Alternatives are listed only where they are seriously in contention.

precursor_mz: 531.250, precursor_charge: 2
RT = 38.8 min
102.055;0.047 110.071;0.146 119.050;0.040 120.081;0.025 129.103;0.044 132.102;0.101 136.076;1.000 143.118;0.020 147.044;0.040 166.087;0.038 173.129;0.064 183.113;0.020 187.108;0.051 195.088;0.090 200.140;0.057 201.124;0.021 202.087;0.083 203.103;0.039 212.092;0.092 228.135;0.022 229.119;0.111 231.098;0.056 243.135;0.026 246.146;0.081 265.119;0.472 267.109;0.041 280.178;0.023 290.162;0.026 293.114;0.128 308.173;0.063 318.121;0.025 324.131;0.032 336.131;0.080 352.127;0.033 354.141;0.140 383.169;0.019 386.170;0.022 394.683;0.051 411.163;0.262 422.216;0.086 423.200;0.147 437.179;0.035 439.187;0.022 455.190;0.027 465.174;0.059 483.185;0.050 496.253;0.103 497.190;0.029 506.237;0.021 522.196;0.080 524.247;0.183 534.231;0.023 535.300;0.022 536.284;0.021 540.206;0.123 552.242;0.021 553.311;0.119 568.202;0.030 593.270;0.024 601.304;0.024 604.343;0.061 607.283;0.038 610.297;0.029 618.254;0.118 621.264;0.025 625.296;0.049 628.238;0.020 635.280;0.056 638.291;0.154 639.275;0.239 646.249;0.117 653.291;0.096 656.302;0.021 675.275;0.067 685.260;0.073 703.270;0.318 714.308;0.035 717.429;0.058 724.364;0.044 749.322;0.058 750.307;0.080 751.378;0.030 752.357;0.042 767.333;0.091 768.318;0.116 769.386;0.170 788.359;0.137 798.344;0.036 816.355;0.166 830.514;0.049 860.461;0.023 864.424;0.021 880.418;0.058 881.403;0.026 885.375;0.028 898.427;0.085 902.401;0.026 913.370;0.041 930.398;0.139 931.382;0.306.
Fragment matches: 136.076 -> immonium Y, 265.119 -> a2, 703.270 -> b6, 411.163 -> int SEHG, 769.386 -> y7, 816.355 -> b7, 110.071 -> immonium H, 354.141 -> int SEH, 930.398 -> b8, 788.359 -> a7, 293.114 -> b2, 553.311 -> y5, 618.254 -> a5, 646.249 -> b5, 229.119 -> y2-NH3, 132.102 -> y1, 195.088 -> int HG, 422.216 -> int HGIN, 898.427 -> y8, 246.146 -> y2, 336.131 -> int SEH-H2O, 685.260 -> b6-H2O, 675.275 -> a6, 308.173 -> int HGI, 880.418 -> y8-H2O, 483.185 -> int ESEH, 102.055 -> immonium E, 752.357 -> y7-NH3, 913.370 -> b8-NH3, 267.109 -> int EH, 798.344 -> b7-H2O, 324.131 -> int EHG, 751.378 -> y7-H2O, 902.401 -> a8, 881.403 -> y8-NH3, 228.135 -> y2-H2O, 536.284 -> y5-NH3, 628.238 -> b5-H2O
Suggested sequence: YESEHGINI
Confidence: 99%
Calculated monoisotopic mass: 1060.4825 Da
Bonds covered: 7 of 8
Protein match: Protein SON (SON, P18583)
Protein positions: 1524-1532
Taxon: Homo sapiens

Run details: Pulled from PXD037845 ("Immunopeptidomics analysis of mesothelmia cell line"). The biological material was derived from Homo sapiens. The spectra come from peptides that were not subjected to protease digestion. Acquired on Orbitrap Fusion.